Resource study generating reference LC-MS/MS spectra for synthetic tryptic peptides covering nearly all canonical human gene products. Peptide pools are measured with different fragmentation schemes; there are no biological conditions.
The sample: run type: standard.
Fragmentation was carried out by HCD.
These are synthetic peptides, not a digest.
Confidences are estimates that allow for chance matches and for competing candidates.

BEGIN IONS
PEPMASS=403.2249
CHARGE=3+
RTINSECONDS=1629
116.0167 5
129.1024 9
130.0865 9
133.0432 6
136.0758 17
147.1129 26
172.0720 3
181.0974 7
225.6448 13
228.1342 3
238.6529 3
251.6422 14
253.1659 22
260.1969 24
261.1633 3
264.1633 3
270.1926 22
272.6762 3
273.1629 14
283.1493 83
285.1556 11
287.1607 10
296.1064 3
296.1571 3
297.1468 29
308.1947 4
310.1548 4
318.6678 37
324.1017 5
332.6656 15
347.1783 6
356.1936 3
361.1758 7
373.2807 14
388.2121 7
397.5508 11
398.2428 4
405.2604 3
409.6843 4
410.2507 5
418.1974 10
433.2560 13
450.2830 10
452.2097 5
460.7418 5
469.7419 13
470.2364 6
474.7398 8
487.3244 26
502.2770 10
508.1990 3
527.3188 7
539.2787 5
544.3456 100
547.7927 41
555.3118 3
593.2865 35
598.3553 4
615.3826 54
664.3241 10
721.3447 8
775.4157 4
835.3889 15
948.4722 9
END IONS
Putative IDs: {"LRYC[Carbamidomethyl]AGNIIK": 0.99}
Mods: carbamidomethylation on C4; Elemental formula: C53H90N16O14S; Matched intensity: 72%; Cleavages seen: 9 of 9; Observed mass: 1206.653 Da
Labelled peaks:
- 129.1024: y1-H2O
- 130.0865: y1-NH3
- 133.0432: imm C(cam)
- 136.0758: imm Y
- 147.1129: y1
- 172.0720: internal GN
- 228.1342: internal NI
- 253.1659: b2-NH3
- 260.1969: y2
- 264.1633: y5-NH3 2+
- 270.1926: b2
- 272.6762: y5 2+
- 285.1556: internal GNI
- 296.1064: internal YC[Carbamidomethyl]-CO
- 297.1468: b4 2+
- 308.1947: y6 2+
- 324.1017: internal YC[Carbamidomethyl]
- 332.6656: b5 2+
- 356.1936: internal AGNI
- 361.1758: b6 2+
- 373.2807: y3
- 388.2121: y7 2+
- 397.5508: p-NH3 3+
- 398.2428: internal GNII
- 405.2604: a3
- 409.6843: b7-NH3 2+
- 418.1974: b7 2+
- 433.2560: b3
- 469.7419: y8 2+
- 474.7398: b8 2+
- 487.3244: y4
- 527.3188: y5-NH3
- 539.2787: y9-NH3 2+
- 544.3456: y5
- 547.7927: y9 2+
- 593.2865: b4
- 598.3553: y6-NH3
- 615.3826: y6
- 664.3241: b5
- 721.3447: b6
- 775.4157: y7
- 835.3889: b7
- 948.4722: b8